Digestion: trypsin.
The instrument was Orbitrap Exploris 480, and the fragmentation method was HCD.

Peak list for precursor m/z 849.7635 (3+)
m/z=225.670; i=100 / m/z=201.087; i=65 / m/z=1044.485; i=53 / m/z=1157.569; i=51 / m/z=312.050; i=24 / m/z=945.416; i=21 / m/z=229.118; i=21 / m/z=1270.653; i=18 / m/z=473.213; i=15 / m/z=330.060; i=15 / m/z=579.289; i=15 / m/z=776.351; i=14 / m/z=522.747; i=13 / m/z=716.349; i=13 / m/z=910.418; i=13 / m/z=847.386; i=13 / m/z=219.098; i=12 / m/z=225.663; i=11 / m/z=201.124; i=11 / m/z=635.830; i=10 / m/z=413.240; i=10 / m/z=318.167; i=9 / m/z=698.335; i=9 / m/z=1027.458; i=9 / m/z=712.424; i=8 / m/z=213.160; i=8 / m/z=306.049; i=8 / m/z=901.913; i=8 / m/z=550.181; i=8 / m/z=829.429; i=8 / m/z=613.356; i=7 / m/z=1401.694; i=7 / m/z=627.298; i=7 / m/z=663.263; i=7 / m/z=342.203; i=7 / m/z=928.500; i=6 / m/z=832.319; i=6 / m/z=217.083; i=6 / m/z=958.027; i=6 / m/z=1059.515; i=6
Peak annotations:
- y2 +EA, 219.098
- y3 +V, 318.167
- b2 +SE, 217.083
- b8, 945.416
- b8 2+, 473.213
- b9 +V, 1044.485
- b9 2+, 522.747
- b10 +L, 1157.569
- b10 2+, 579.289
- b11 +I, 1270.653
- b11 2+, 635.830
- b12 +M, 1401.694
- b16 2+, 910.418
- y2-H2O, 201.087
- y4-H2O, 413.240
- b9-NH3, 1027.458
- b16-NH3 2+, 901.913
- int ID-CO, 201.124
- int VL, 213.160
- int ID, 229.118
- int EVL, 342.203
Best hit: SEKIDNEEVLIMSESDILAIVEA, probability 90%
Elemental formula: C109H183N25O42S
Monoisotopic mass: 2546.2673 Da
Error: +0.5 ppm
Cleavages seen: 9 of 22
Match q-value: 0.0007